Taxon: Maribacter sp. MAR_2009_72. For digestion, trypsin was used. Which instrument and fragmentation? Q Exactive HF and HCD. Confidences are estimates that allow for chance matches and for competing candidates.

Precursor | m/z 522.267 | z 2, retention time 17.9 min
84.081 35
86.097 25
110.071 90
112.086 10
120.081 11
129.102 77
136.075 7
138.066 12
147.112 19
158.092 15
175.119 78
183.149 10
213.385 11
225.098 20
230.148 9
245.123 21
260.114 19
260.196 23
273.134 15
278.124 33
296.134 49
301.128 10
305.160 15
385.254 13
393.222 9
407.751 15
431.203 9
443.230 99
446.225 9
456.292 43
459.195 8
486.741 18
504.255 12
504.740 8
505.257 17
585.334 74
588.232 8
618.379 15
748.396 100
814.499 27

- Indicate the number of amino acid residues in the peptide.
  It has 9 residues.

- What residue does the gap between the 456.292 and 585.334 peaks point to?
  Spacing 129.042 -> glutamate (E), residue mass 129.043.

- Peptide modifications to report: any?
  Modifications to report: none.

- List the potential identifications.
  ASHYEAPIR (prob. 0.99)

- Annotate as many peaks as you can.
  175.12 → y1
385.25 → y3
456.29 → y4
585.33 → y5
748.40 → y6
443.23 → y7^2
486.74 → y8^2
296.13 → b3
459.20 → b4
588.23 → b5
158.09 → y1-17
278.12 → b3-18
431.20 → a4
225.10 → internal SH
273.13 → internal HY-28
301.13 → internal HY
86.10 → immonium L/I
110.07 → immonium H
112.09 → immonium R-17
136.08 → immonium Y

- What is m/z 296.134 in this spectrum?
  The signal at m/z 296.134 is annotated b3: the first 3 residues (ASH), charge 1+.

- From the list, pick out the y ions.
  y1, y3, y4, y5, y6, y7 and y8.